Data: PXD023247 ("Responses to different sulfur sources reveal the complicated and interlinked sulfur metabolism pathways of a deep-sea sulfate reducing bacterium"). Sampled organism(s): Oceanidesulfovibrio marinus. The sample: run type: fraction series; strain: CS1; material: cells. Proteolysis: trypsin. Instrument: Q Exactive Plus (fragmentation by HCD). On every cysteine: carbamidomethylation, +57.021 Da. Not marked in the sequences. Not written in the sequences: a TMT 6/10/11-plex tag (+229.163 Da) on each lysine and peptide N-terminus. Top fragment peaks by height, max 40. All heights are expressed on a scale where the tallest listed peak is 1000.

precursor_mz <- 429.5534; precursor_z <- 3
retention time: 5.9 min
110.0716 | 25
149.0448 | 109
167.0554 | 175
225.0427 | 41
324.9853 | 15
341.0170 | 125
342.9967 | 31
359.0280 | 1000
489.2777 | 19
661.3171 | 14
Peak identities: immonium H (110.0716) | y5 (489.2777) | b4 (661.3171)
Ranked matches:
1. CAAEHGVASR, about even
Precursor neutral mass: 1285.638 Da